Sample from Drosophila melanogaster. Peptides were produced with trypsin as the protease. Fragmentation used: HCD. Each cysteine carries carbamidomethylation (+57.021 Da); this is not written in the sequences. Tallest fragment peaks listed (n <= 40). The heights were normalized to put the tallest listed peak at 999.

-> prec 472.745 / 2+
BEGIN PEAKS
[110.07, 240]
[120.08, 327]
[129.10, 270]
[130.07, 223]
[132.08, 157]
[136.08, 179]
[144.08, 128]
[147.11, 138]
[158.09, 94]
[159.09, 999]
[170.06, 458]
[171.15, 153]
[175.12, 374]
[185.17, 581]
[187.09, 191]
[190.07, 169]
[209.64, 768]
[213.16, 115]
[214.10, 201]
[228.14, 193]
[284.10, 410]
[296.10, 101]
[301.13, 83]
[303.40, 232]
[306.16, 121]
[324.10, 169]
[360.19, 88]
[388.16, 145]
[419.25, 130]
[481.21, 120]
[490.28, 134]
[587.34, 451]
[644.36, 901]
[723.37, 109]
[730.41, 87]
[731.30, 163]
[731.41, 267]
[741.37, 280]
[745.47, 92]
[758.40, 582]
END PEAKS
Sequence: WNGPALMR (prob. 99%)
Mods: none
Molecular formula: C42H65N13O10S
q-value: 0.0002
Specificity: one end was not made by the enzyme
Assigned peaks: 159.09: W immonium, 644.36: y6, 758.40: y7, 587.34: y5, 284.10: b2-NH3, 175.12: y1, 741.37: y7-NH3, 490.28: y4, 419.25: y3, 306.16: y2, 158.09: y1-NH3, 301.13: b2